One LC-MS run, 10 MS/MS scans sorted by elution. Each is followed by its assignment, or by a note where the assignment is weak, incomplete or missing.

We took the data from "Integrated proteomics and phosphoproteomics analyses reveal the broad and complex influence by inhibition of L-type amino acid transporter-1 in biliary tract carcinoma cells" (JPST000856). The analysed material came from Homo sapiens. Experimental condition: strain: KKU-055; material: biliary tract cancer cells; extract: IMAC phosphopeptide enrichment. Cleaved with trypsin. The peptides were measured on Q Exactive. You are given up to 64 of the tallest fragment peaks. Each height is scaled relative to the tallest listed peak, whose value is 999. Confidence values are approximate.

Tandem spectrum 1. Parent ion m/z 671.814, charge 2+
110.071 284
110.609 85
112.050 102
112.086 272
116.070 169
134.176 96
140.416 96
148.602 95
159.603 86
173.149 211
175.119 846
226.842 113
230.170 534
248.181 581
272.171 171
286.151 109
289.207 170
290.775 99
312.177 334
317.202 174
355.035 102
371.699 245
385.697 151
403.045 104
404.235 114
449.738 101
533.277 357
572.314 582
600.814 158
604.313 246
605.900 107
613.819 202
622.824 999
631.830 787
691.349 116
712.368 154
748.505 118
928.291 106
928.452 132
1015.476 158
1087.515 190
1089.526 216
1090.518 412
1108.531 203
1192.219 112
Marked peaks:
  175.119 y1 +R
  572.314 y5
  317.202 b1 +(+229.16)-S
  404.235 b2 +S
  533.277 b3 +E
  604.313 b4 +A
  286.151 y2-NH3
  712.368 y7-H3PO4
  928.452 y9-H3PO4
  289.207 a1
  622.824 parent-H3PO4++
  112.086 imm R-NH3
  230.170 cleaved tag
Match: (+229.16)-SSEAS(+79.97)PTAQR
Certainty: good
Calculated mass: 1341.6129 Da

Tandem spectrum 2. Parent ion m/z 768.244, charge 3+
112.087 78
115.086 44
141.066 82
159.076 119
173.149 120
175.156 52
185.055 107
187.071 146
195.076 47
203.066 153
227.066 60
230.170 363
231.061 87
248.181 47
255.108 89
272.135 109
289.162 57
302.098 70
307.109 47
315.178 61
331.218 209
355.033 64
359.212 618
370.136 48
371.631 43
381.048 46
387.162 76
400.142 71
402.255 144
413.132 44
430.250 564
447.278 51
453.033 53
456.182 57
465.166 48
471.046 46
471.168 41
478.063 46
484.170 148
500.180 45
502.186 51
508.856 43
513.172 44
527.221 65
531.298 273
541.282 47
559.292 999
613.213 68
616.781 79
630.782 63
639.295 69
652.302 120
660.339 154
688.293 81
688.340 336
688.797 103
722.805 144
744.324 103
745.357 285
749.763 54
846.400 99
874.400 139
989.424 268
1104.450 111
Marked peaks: no assignments
Match: unidentified

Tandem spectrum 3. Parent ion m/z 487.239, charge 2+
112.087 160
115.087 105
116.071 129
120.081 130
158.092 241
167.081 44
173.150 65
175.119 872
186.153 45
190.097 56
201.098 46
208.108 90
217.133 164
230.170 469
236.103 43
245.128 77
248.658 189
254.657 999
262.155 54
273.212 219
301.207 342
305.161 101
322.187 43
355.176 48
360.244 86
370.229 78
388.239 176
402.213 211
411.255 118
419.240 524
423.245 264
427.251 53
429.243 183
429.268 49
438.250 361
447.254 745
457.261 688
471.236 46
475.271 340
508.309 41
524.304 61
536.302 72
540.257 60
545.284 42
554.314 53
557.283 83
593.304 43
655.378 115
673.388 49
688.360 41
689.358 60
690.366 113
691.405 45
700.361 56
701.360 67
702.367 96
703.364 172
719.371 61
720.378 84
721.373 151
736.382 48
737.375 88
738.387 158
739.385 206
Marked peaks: no assignments
Match: unknown

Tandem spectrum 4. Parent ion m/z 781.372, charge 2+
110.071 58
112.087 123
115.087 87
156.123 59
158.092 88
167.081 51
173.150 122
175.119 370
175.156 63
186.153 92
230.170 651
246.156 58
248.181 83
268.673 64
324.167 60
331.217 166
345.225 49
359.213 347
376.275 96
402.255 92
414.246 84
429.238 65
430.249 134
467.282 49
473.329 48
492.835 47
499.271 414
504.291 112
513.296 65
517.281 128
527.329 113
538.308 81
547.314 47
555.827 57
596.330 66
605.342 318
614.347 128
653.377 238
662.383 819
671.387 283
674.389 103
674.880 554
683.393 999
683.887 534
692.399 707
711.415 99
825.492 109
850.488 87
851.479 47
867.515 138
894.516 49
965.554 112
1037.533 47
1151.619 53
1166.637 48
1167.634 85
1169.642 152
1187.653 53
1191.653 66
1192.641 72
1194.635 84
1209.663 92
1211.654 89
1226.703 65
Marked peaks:
  175.119 y1 +R
  246.156 y2 +A
  345.225 y3 +V
  359.213 b1 +(+229.16)-E
  430.249 b2 +A
  158.092 y1-NH3
  414.246 y4-H3PO4
  527.329 y5-H3PO4
  867.515 y8-H3PO4
  499.271 b3-H3PO4
  331.217 a1
  402.255 a2
  112.087 imm R-NH3
  230.170 cleaved tag
Match: (+229.16)-EAS(+79.97)PSRLS(+79.97)VAR
Certainty: fair
Alternative assignments: (+229.16)-EASPS(+79.97)RLS(+79.97)VAR (speculative)
Too few site-determining ions to place the modification firmly.

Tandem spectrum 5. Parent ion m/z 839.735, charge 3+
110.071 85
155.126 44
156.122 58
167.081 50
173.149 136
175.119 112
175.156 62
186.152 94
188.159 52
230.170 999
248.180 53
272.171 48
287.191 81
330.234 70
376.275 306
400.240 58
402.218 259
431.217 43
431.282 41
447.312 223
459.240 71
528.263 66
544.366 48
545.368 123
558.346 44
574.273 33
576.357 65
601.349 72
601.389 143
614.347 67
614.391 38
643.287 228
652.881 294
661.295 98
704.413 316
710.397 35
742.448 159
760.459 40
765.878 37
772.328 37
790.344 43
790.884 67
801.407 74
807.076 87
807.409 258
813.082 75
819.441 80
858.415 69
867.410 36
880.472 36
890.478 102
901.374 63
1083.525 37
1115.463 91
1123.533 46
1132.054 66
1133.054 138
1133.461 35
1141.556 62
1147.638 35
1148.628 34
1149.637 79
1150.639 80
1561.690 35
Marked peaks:
  175.119 y1 +R
  272.171 y2 +P
  790.344 y13++
  790.884 b11++
  1123.533 b17++
  459.240 y4-NH3
  1561.690 y13-H2O
  807.076 parent-H3PO4+++
  230.170 cleaved tag
Match: (+229.16)-SRGFFNY(+79.97)QASIFAENFGPR
Certainty: speculative
Alternative assignments: (+229.16)-GRGGGSGNFMGRGGNFGGGGGNFGR as its M+1 isotope (speculative); (+229.16)-SRGFFNYQAS(+79.97)IFAENFGPR (speculative)

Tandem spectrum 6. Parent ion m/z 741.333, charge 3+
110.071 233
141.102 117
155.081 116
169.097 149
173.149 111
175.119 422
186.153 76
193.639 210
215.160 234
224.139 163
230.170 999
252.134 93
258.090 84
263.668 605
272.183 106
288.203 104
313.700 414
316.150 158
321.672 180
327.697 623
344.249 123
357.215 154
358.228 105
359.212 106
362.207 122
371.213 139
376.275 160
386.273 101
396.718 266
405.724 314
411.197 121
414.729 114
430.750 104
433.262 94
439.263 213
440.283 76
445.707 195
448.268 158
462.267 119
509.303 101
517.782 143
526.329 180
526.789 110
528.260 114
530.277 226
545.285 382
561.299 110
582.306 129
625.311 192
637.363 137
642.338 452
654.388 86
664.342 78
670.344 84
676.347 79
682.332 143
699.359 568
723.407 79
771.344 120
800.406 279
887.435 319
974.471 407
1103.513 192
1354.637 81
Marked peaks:
  175.119 y1 +R
  288.203 y2 +I
  545.285 y4 +PC(+57.02)
  642.338 y5 +P
  321.672 y5++
  699.359 y6 +G
  800.406 y7 +T
  887.435 y8 +S
  974.471 y9 +S
  1103.513 y10 +E
  386.273 b1 +(+229.16)-R
  193.639 b1++
  528.260 y4-NH3
  625.311 y5-NH3
  682.332 y6-NH3
  440.283 b2-NH3
  526.329 b3-H3PO4
  263.668 b3-H3PO4++
  654.388 b4-H3PO4
  327.697 b4-H3PO4++
  411.197 b5-H3PO4++
  155.081 internal-GP
  252.134 internal-GPP
  258.090 internal-PC(+57.02)
  230.170 cleaved tag
Match: (+229.16)-RAS(+79.97)QS(+79.97)SLESSTGPPC(+57.02)IR
Certainty: tentative
Alternative assignments: (+229.16)-RAS(+79.97)QSS(+79.97)LESSTGPPC(+57.02)IR (tentative)
Too few site-determining ions to place the modification firmly.

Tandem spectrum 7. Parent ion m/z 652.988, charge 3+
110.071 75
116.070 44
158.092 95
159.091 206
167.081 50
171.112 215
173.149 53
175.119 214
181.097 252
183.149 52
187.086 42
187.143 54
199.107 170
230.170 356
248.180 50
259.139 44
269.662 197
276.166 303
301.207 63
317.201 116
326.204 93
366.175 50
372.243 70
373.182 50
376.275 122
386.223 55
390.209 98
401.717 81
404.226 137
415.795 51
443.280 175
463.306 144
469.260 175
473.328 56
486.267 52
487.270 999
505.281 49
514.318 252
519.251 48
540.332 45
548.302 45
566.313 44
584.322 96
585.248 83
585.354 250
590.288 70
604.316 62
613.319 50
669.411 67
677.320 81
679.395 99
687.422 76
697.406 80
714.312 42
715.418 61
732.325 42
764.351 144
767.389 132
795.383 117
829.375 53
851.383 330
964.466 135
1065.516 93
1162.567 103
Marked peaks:
  175.119 y1 +R
  276.166 y2 +T
  390.209 y3 +N
  519.251 y4 +E
  590.288 y5 +A
  677.320 y6 +S
  764.351 y7 +S
  851.383 y8 +S
  964.466 y9 +I
  1065.516 y10 +T
  1162.567 y11 +P
  317.201 b1 +(+229.16)-S
  585.248 b3 +ST(+79.97)
  795.383 b5 +PL
  158.092 y1-NH3
  259.139 y2-NH3
  373.182 y3-NH3
  386.223 b2-H2O
  487.270 b3-H3PO4
  584.322 b4-H3PO4
  697.406 b5-H3PO4
  767.389 a5
  171.112 internal-PT-CO
  181.097 internal-PT-H2O
  199.107 internal-PT
  230.170 cleaved tag
Match: (+229.16)-SST(+79.97)PLPTISSSAENTR
Certainty: fair
Alternative assignments: (+229.16)-SS(+79.97)TPLPTISSSAENTR (speculative)
Too few site-determining ions to place the modification firmly.

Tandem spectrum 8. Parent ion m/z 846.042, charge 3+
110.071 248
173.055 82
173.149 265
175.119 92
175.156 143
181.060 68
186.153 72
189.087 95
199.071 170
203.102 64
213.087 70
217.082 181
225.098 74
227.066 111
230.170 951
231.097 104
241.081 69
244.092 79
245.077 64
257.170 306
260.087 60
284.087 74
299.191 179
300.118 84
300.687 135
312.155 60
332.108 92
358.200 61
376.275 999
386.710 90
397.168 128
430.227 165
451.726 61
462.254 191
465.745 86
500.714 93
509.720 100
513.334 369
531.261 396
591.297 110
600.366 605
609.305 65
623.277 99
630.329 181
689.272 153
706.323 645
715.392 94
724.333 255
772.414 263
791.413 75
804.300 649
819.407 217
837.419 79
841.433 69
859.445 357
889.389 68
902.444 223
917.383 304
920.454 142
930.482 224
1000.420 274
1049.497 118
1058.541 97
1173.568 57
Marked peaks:
  376.275 y1 +K(+229.16)
  513.334 y2 +H
  257.170 y2++
  600.366 y3 +S
  300.687 y3++
  715.392 y4 +D
  358.200 y4++
  772.414 y5 +G
  386.710 y5++
  859.445 y6 +S
  430.227 y6++
  930.482 y7 +A
  465.745 y7++
  1058.541 y9 +GA
  1173.568 y10 +D
  397.168 b1 +(+229.16)-S(+79.97)
  689.272 b3 +YE
  804.300 b4 +D
  917.383 b5 +L
  841.433 y6-H2O
  462.254 b2-H3PO4
  591.297 b3-H3PO4
  706.323 b4-H3PO4
  819.407 b5-H3PO4
  920.454 b6-H3PO4
  1000.420 b6-H2O
  1049.497 b7-H3PO4
  889.389 a5
  173.055 internal-DG
  189.087 internal-ES-CO
  199.071 internal-ES-H2O
  203.102 internal-TE-CO
  213.087 internal-TE-H2O
  217.082 internal-ES
  225.098 internal-SH
  227.066 internal-ED-H2O
  231.097 internal-TE
  244.092 internal-DGA
  245.077 internal-ED
  260.087 internal-SGD
  332.108 internal-SED
  110.071 imm H
  230.170 cleaved tag
Match: (+229.16)-S(+79.97)YEDLTESEDGAASGDSHK(+229.16)
Certainty: firm
Calculated mass: 2535.1056 Da

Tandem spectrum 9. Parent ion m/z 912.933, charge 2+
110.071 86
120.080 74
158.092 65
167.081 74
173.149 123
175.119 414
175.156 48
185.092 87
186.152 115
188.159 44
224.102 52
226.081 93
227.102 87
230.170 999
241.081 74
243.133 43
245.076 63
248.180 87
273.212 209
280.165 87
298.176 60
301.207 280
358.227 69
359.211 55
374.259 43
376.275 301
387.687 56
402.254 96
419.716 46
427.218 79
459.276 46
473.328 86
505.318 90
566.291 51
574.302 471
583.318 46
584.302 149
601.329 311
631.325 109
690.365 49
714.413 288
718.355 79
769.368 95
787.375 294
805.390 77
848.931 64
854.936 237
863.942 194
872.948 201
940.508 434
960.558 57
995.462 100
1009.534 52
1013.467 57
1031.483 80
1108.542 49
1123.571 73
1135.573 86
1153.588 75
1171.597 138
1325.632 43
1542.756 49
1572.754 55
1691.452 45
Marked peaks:
  175.119 y1 +R
  601.329 y5
  714.413 y6 +L
  940.508 y8 +PE
  301.207 b1 +(+229.16)-A
  402.254 b2 +T
  459.276 b3 +G
  574.302 b4 +D
  631.325 b5 +G
  718.355 b6 +S
  158.092 y1-NH3
  583.318 y5-H2O
  584.302 y5-NH3
  1009.534 y9-H3PO4
  1153.588 y11-H3PO4
  1325.632 y13-H3PO4
  787.375 b7-H3PO4
  1013.467 b9-H3PO4
  273.212 a1
  374.259 a2
  690.365 a6
  863.942 parent-H3PO4++
  167.081 internal-PS-H2O
  185.092 internal-PS
  227.102 internal-PE
  243.133 internal-EL
  280.165 internal-LPS-H2O
  298.176 internal-LPS
  427.218 internal-ELPS
  230.170 cleaved tag
Match: (+229.16)-ATGDGSS(+79.97)PELPSLER
Certainty: firm
Calculated mass: 1823.8505 Da

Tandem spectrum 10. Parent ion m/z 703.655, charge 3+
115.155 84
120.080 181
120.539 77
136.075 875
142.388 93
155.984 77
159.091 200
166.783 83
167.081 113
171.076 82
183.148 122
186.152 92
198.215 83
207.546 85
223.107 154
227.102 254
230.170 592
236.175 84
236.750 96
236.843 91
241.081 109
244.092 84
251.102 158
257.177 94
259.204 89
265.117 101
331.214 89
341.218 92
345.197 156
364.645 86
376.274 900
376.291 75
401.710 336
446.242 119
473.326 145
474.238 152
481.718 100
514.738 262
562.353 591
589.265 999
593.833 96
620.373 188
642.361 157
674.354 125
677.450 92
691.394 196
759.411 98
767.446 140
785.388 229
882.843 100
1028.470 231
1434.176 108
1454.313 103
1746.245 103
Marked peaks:
  376.274 y1 +K(+229.16)
  562.353 y2 +W
  691.394 y3 +E
  345.197 b1 +(+229.16)-D
  474.238 b2 +E
  589.265 b3 +D
  785.388 b5-H3PO4
  1028.470 b7-H3PO4
  446.242 a2
  244.092 internal-QD
  136.075 imm Y
  159.091 imm W
  230.170 cleaved tag
Match: (+229.16)-DEDLT(+79.97)QDYEEWK(+229.16)
Certainty: firm
Calculated mass: 2107.9393 Da